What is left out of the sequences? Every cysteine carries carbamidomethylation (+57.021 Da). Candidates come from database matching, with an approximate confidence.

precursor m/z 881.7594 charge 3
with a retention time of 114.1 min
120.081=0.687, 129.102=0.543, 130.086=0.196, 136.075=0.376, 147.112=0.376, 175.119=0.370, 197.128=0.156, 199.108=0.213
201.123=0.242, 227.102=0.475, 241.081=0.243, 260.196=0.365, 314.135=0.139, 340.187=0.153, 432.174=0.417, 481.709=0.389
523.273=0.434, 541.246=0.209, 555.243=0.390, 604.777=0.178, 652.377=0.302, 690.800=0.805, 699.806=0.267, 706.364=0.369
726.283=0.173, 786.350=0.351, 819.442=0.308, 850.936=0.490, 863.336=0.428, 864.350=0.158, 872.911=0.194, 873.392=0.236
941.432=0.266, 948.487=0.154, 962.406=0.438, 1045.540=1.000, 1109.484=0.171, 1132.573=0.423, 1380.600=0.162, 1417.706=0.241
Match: (ac)-DTSNHFHVFVGDLSPEITTEDIK [40%]
Marked peaks: {"y9": 1045.540, "b12-18^2+": 690.800, "imm F": 120.081, "y1-18": 129.102, "int PE": 227.102, "b8-18": 962.406, "y9^2+": 523.273, "b7-18": 863.336, "y10": 1132.573, "b7-18^2+": 432.174, "b9-18^2+": 555.243, "b8-18^2+": 481.709, "y1": 147.112, "y6": 706.364, "y2": 260.196, "y7": 819.442, "b12^2+": 699.806, "b2-18": 241.081, "int LS": 201.123, "y13": 1417.706, "int PE-28": 199.108, "y1-17": 130.086, "b10-18^2+": 604.777, "b6-18": 726.283, "b9-18": 1109.484, "b12-18": 1380.600, "y8": 948.487, "int PEI": 340.187, "int SPE": 314.135}

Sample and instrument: The sample was taken from Homo sapiens. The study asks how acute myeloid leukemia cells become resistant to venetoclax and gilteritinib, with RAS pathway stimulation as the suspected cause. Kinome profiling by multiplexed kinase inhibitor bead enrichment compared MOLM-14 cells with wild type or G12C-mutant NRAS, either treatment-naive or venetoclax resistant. Sample conditions: strain: MOLM-14; material: cells; genotype: NRAS G12C; extract: multiplexed kinase inhibitor bead enrichment. Protease for the digest: trypsin. Fragmentation was carried out by HCD, with Q Exactive HF as the instrument.